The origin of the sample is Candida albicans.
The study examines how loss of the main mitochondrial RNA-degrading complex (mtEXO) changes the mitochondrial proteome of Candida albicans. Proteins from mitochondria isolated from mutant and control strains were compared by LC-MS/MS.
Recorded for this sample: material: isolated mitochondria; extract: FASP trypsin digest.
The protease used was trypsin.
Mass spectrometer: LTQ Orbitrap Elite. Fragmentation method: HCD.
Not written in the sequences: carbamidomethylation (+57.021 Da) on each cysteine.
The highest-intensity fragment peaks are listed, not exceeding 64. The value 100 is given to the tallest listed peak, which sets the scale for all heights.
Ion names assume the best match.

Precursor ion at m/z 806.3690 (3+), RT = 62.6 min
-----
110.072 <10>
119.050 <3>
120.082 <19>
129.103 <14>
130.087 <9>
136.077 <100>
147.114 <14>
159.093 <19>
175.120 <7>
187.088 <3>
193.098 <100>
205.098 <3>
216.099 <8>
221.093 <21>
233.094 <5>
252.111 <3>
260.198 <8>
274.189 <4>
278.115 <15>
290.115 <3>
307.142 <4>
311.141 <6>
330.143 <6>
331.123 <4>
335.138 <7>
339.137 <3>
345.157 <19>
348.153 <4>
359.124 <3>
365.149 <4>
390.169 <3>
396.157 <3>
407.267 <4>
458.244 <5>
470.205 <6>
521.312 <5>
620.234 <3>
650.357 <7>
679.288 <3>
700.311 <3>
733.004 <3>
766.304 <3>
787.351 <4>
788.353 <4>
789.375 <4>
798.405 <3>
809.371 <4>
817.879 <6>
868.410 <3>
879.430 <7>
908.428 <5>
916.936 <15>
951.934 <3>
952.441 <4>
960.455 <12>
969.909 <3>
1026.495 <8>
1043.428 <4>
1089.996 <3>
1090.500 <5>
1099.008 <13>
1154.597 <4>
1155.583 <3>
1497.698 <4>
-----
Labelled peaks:
147.114 y1
260.198 y2
407.267 y3
521.312 y4
650.357 y5
879.430 y7
1026.495 y8
1154.597 y9
1497.698 y12
817.879 y13 2+
868.410 y14 2+
916.936 y15 2+
960.455 y16 2+
1099.008 y19 2+
733.004 y19 3+
221.093 b2
278.115 b3
335.138 b4
129.103 y1-H2O
130.087 y1-NH3
809.371 y13-NH3 2+
908.428 y15-NH3 2+
951.934 y16-NH3 2+
1089.996 y19-H2O 2+
1090.500 y19-NH3 2+
193.098 a2
307.142 a4
252.111 internal HN
359.124 internal NDE
365.149 internal GGYS
679.288 internal PTHNND
110.072 imm(H)
120.082 imm(F)
136.077 imm(Y)
952.441 y16-NH3 2+ M+1
Sequence: GYGGYSPTHNNDKFNDENFIK
Confidence: near certain, 99%
Mods: none
Monoisotopic mass: 2416.0720 Da
Error: +5.4 ppm
Share of listed intensity explained: 75%
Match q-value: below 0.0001
Species: Candida albicans
Observed mass: 2416.085 Da
Order not shown by the fragments: G1-Y2, N10-D12, N15-D16